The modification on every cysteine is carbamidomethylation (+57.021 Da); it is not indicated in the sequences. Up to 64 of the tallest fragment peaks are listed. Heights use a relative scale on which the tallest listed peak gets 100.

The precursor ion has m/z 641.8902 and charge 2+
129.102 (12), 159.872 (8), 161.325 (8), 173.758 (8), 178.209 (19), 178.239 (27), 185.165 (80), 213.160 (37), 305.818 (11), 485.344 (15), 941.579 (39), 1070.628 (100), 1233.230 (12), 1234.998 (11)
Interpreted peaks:
y4: 485.344
y9: 941.579
y10: 1070.628
b2: 213.160
y1-H2O: 129.102
a2: 185.165
Best candidate: VIENALGTPIKK
P(correct): 90%
Molecular formula: C58H103N15O17; Mass error: +0.2 ppm; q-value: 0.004

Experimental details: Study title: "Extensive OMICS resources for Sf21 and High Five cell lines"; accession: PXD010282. Species listed for the study: Spodoptera frugiperda and Trichoplusia ni. Recorded for this sample: strain: High Five; material: cells; extract: tryptic peptides, high pH reversed-phase prefractionated; method: MaxQuant Andromeda peak list, HCD FTMS. Digested with trypsin. Note that fragments of known charge are reported as if singly charged.